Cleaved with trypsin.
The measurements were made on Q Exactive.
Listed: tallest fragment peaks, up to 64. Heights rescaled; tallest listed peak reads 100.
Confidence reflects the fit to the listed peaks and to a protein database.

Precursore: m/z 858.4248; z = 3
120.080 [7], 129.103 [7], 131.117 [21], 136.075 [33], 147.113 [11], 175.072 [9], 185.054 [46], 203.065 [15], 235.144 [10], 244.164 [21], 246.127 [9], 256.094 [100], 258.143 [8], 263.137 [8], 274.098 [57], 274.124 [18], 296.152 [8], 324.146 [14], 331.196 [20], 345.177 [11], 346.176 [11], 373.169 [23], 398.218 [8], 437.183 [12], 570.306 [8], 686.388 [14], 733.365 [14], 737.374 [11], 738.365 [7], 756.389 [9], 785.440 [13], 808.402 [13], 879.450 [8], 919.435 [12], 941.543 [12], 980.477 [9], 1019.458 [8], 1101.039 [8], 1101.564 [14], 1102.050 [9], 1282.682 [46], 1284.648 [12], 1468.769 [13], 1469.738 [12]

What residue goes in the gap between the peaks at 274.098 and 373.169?
The match is valine (V): gap 99.071, residue mass 99.068.

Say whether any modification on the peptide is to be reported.
None.

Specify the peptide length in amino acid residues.
Residue count: 23.

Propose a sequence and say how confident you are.
#1 DSAVYATFLHWPEDGVVNLQSPK	99%

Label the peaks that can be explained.
120.080 → imm F
129.103 → y1-18
136.075 → imm Y
147.113 → y1
175.072 → a2
185.054 → b2-18
203.065 → b2
235.144 → internal VY-28
244.164 → y2
256.094 → b3-18
258.143 → internal SAV
263.137 → internal VY
274.098 → b3
324.146 → internal HW
331.196 → y3
345.177 → a4
373.169 → b4
398.218 → internal FLH
686.388 → y6
785.440 → y7
941.543 → y9
1101.039 → y19^2
1282.682 → y12
1468.769 → y13

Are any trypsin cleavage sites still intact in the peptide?
There are none.

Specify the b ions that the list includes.
b2, b3 and b4.

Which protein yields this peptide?
Tissue alpha-L-fucosidase (Fuca1, P17164), residues 388 to 410; the same sequence is also encoded elsewhere (other genes: 1).

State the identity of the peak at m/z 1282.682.
That peak, m/z 1282.682, is y12: the last 12 residues (PEDGVVNLQSPK), charge 1+.